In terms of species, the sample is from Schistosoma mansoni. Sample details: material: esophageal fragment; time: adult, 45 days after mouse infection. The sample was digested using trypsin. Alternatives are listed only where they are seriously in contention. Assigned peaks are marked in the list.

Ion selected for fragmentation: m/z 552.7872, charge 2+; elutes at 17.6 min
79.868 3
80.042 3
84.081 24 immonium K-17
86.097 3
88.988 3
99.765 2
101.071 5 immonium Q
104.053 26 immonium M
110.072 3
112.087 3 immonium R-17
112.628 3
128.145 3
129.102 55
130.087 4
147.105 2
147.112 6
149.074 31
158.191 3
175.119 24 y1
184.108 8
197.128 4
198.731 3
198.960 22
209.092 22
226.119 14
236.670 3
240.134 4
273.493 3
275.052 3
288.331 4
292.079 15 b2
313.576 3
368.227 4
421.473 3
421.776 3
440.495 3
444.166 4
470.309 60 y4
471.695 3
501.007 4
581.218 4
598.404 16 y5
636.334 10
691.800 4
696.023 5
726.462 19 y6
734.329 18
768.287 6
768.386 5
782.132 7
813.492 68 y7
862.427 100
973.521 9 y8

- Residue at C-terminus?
  R, arginine.

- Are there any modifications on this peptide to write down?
  Yes, this peptide carries carbamidomethylation on C2.

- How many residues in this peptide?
  Residues: 9.

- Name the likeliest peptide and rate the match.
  {"MC(cam)SQKPVVR": 0.99}

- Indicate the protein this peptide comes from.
  Methionine--tRNA ligase, cytoplasmic (A0A3Q0KET6), residues 222 to 230 (not unique: other genes encoding it, 1).